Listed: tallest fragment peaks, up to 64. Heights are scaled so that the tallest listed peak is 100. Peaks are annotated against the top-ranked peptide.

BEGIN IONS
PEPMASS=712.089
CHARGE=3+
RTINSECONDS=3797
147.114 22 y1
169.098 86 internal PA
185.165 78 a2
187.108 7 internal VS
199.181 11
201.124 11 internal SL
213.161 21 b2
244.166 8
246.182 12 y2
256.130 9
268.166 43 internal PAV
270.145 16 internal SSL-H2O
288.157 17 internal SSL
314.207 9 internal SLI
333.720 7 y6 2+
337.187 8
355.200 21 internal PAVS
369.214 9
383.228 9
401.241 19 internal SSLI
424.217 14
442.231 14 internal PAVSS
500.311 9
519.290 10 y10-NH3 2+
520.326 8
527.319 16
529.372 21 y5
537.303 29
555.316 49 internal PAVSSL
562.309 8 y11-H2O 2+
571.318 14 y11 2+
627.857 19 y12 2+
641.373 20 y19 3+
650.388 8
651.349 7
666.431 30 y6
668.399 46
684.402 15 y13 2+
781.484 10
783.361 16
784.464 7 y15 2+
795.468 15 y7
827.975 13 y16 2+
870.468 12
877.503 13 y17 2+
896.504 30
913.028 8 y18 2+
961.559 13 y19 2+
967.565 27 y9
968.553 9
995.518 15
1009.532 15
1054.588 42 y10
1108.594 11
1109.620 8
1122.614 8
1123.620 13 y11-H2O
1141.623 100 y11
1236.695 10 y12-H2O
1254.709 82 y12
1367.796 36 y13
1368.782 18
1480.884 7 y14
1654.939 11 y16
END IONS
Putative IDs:
1. VIPAVSSLILSSATEHGLLVK 99%
Modifications: none; Chemical formula: C97H168N24O29; Calculated monoisotopic mass: 2133.2409 Da; Intensity explained: 74%; Cleavages seen: 16 of 20; Precursor neutral mass: 2133.245 Da

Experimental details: The sample derives from Fusarium graminearum. The sample: extract: stress granule-enriched fraction. Digestion: trypsin. The spectra were recorded on Q Exactive.